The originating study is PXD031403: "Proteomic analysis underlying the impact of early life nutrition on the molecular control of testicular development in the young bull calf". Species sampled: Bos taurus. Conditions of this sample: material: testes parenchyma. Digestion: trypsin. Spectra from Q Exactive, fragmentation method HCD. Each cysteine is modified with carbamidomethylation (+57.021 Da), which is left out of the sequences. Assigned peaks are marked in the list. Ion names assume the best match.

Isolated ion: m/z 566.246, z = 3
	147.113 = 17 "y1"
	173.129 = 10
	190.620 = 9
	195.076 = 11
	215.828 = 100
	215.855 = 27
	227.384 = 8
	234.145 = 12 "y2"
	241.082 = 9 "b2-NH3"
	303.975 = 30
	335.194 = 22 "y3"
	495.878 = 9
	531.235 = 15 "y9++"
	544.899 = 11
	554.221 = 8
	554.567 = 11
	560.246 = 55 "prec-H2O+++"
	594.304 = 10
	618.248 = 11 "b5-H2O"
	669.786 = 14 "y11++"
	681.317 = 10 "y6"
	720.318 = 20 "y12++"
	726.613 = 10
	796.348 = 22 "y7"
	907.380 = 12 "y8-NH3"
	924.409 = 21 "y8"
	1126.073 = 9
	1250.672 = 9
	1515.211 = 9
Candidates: {"QETNYHQDSCVTSK": "99%"}
PTMs: only the fixed ones; Calculated mass: 1695.7159 Da; Cleavages seen: 9 of 13; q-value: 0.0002; Protein match: Microtubule actin crosslinking factor 1 (MACF1, A0AAA9T0L5); Protein positions: 3156-3169; Organism: Bos taurus; Measured neutral mass: 1695.716 Da